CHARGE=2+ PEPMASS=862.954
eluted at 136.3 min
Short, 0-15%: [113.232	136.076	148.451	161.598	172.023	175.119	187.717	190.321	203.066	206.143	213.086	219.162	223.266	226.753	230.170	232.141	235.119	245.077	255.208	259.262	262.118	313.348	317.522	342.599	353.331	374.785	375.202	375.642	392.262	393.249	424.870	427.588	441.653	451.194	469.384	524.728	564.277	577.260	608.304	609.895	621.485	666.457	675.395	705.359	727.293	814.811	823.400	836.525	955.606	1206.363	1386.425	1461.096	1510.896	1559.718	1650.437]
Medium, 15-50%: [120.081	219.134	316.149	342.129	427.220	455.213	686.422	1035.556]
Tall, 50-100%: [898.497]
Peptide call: SDLFNIHPDEIIVGR (prob. 99%)
Modifications: none | Formula: C77H121N21O24 | Theoretical neutral mass: 1723.8893 Da | Intensity explained: 39% | Bond coverage: 8 of 14 | Order taken from the database: S1-D2, F4-N5, P8-D9, E10-V13
Peak identities: 120.081 imm F | 175.119 y1 | 203.066 b2 | 232.141 y2 | 316.149 b3 | 342.129 int(PDE) | 375.202 int(LFN) | 455.213 int(PDEI) | 577.260 b5 | 686.422 y6 | 898.497 y8 | 1035.556 y9

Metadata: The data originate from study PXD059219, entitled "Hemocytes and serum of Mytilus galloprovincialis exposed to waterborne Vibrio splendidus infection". The specimen is from Mytilus galloprovincialis. Conditions of this sample: run type: fraction series; material: hemocytes; tmt mix: 5 control and 5 Vibrio splendidus infected pools; fraction: high pH fraction 3. The peptides come from proteins digested with trypsin. Acquired on LTQ Orbitrap Elite.